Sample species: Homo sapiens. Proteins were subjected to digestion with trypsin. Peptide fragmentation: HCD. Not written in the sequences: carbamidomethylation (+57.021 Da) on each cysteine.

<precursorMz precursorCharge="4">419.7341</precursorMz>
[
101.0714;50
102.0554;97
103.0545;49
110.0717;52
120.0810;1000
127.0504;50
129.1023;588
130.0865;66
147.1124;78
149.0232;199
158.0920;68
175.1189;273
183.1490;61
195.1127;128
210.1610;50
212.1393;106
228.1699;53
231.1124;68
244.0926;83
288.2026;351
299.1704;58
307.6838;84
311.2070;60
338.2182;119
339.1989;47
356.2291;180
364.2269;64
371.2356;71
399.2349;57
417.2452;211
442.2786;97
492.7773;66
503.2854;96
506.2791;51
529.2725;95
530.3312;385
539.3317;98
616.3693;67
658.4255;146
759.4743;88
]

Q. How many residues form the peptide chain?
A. The peptide has 14 residues.

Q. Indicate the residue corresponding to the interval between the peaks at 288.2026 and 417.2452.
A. Measured gap 129.0426 versus residue mass 129.0426: a match to glutamate (E).

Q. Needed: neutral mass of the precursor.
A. Neutral mass: 1674.907 Da; formula: (m/z − 1.00728) × 4.

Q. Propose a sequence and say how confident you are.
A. KVQFGNENTKLELR
Probability correct: 99%

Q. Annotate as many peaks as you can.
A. 175.12 = y1, 288.20 = y2, 417.25 = y3, 530.33 = y4, 658.43 = y5, 759.47 = y6, 228.17 = b2, 356.23 = b3, 158.09 = y1-NH3, 399.23 = y3-H2O, 371.24 = y6-H2O 2+, 492.78 = y8-H2O 2+, 210.16 = b2-H2O, 338.22 = b3-H2O, 339.20 = b3-NH3, 244.09 = int NE, 101.07 = immonium Q, 102.06 = immonium E, 120.08 = immonium F